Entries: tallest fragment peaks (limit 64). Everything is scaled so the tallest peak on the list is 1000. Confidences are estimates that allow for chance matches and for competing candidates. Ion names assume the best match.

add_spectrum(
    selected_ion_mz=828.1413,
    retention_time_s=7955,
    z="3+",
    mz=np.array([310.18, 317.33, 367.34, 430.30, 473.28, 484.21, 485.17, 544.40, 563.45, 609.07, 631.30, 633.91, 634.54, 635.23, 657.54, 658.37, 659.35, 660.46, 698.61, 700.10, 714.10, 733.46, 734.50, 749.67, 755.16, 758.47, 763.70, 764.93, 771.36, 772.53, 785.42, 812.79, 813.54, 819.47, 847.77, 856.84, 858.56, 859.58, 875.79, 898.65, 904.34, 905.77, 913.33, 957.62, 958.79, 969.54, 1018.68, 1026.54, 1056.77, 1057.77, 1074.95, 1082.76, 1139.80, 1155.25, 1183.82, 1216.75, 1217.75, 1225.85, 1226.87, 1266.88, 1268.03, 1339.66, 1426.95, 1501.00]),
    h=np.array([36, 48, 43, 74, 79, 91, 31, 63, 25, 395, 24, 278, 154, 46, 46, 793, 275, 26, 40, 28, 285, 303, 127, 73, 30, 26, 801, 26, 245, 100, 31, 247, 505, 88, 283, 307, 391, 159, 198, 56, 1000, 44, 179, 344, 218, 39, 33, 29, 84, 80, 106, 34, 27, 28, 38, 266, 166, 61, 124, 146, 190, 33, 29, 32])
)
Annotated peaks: 658.37 -> y5 | 771.36 -> y6 | 858.56 -> y7 | 957.62 -> y8 | 1056.77 -> y9 | 1266.88 -> y11 | 633.91 -> y11^2+ | 698.61 -> y12^2+ | 875.79 -> y16^2+ | 367.34 -> b1 | 563.45 -> b3 | 634.54 -> b4 | 733.46 -> b5 | 1216.75 -> b10 | 609.07 -> b10^2+ | 657.54 -> b11^2+ | 1426.95 -> b12 | 714.10 -> b12^2+ | 763.70 -> b13^2+ | 856.84 -> b15^2+ | 913.33 -> b16^2+ | 1074.95 -> b19^2+ | 847.77 -> b15-18^2+ | 904.34 -> b16-18^2+ | 812.79 -> b14^2+ or b6-18 | 659.35 -> y5 isotope | 734.50 -> b5 isotope | 772.53 -> y6 isotope | 859.58 -> y7 isotope | 958.79 -> y8 isotope | 1217.75 -> b10 isotope
ID: (tmt)-HPVAVPGEAEPLVVSLPLLC(cam)R - 99%
Mods: a TMT 6/10/11-plex tag on the N-terminus and carbamidomethylation on C20; Formula: C110[13C]4H189N28[15N]O30S; Intensity explained: 79%; Taxon: Paratrimastix pyriformis

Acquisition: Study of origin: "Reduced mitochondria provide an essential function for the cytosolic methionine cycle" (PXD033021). The sample was sourced from Paratrimastix pyriformis. Experimental condition: material: cells; tmt channels: differential centrifugation subcellular fractions (LOPIT). The proteins underwent trypsin digestion. Acquired on Orbitrap Fusion with CID. Fragments were measured at unit resolution, so match them within 0.5 m/z.